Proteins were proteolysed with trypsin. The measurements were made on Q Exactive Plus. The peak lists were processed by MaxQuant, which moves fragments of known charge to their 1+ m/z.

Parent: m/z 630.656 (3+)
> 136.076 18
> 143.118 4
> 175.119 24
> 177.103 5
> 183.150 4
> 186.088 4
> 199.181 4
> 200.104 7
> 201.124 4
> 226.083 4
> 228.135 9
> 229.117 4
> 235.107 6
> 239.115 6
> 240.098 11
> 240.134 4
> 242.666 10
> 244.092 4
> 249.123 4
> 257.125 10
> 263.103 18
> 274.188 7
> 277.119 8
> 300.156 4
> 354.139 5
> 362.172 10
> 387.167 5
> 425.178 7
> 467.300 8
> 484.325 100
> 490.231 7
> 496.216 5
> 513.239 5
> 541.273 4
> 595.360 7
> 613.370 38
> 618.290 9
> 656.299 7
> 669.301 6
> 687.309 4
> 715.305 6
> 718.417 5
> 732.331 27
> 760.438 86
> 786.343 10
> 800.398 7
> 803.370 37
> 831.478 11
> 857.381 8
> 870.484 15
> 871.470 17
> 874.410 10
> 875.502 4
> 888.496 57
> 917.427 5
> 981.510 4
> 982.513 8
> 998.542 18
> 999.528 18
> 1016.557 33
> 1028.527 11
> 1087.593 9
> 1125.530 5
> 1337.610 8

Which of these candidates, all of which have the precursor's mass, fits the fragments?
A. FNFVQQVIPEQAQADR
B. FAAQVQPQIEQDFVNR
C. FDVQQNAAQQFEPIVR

Chosen: C (FDVQQNAAQQFEPIVR). Matched ions (b and y): 1 for A, 1 for B and 16 for C.

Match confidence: very strong, 99%
Fragment assignments: {"175.119": "y1", "274.188": "y2", "484.325": "y4", "242.666": "y4(2+)", "613.370": "y5", "760.438": "y6", "888.496": "y7", "1016.557": "y8", "1087.593": "y9", "263.103": "b2", "362.172": "b3", "490.231": "b4", "618.290": "b5", "732.331": "b6", "803.370": "b7", "874.410": "b8", "467.300": "y4-17", "595.360": "y5-18", "870.484": "y7-18", "871.470": "y7-17", "998.542": "y8-18", "999.528": "y8-17", "715.305": "b6-17", "786.343": "b7-17", "857.381": "b8-17", "235.107": "a2", "186.088": "int(NA)", "200.104": "int(AQ)", "228.135": "int(VQ)", "249.123": "int(FE-28)", "257.125": "int(QQ)", "277.119": "int(FE)"}